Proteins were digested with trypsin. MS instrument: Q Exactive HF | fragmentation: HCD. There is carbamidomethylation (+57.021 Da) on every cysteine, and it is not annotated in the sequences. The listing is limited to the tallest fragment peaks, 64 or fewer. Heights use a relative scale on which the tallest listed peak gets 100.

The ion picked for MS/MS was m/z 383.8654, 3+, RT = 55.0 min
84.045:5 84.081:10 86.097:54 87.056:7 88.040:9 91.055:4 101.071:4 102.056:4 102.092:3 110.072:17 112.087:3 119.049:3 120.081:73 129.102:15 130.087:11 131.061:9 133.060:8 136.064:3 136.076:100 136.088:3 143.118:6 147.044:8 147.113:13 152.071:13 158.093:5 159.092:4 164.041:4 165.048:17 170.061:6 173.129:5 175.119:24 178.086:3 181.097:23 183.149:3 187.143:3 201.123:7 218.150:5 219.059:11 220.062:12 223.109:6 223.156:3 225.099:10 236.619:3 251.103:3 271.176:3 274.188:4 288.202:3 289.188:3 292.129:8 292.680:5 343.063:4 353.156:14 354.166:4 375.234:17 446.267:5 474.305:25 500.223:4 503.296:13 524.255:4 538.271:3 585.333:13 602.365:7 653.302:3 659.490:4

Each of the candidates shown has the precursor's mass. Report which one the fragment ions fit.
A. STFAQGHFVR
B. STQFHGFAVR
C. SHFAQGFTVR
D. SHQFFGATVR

The peptide is SHQFFGATVR (D). Counting the matched b and y ions gives 2 for A, 2 for B, 4 for C and 8 for D.

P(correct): 0.99
Matched peaks: Q-NH3 immonium = 84.045; Q immonium = 101.071; H immonium = 110.072; R-NH3 immonium = 112.087; F immonium = 120.081; y1-NH3 = 158.093; y1 = 175.119; b2 = 225.099; y2 = 274.188; b3 = 353.156; y3 = 375.234; y4 = 446.267; b4 = 500.223; y5 = 503.296